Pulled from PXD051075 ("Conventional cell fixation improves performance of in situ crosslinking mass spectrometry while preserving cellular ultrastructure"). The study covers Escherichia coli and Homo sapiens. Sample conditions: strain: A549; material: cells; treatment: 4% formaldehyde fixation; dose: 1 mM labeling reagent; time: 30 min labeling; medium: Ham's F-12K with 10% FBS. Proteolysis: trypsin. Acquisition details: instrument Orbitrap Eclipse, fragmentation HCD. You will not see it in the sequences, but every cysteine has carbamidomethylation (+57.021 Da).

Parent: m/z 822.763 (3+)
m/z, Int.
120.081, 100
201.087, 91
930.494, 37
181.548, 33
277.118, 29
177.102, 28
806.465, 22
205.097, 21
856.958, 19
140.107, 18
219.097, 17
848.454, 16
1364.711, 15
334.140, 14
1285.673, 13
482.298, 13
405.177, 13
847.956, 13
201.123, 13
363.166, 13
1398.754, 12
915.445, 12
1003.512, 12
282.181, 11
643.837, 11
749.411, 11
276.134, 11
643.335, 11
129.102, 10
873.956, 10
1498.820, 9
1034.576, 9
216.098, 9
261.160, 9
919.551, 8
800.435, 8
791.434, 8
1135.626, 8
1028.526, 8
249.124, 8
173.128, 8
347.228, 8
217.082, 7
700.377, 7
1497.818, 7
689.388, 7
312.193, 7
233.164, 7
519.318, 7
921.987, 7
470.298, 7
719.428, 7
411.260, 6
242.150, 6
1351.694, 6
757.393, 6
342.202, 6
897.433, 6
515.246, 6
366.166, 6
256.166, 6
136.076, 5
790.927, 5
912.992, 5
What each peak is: 219.10 is y2, 366.17 is y3, 201.12 is b2, 915.45 is b8, 1028.53 is b9, 1285.67 is b11, 643.34 is b11++, 1398.75 is b12, 1497.82 is b13, 749.41 is b13++, 856.96 is b15++, 930.49 is b16++, 201.09 is y2-H2O, 405.18 is y4-H2O, 897.43 is b8-H2O, 790.93 is b14-H2O++, 847.96 is b15-H2O++, 921.99 is b16-NH3++, 173.13 is a2, 177.10 is int. GF-CO, 205.10 is int. GF, 216.10 is int. QS, 217.08 is int. SE, 233.16 is int. FL-CO, 242.15 is int. LAG, 249.12 is int. FE-CO, 256.17 is int. AK(+56.03), 261.16 is int. FL, 276.13 is int. AGF, 277.12 is int. FE, 334.14 is int. GFE, 342.20 is int. EIV, 363.17 is int. TNF, 470.30 is int. KEIV, 120.08 is imm(F), 643.84 is b11++ iso1, 791.43 is b14-H2O++ iso1, 848.45 is b15-H2O++ iso1, 1498.82 is b13 iso1
Peptide call: ISEQSDAK(+56.03)LKEIVTNFLAGFEA
Confidence: 40%
Lower-ranked matches: none close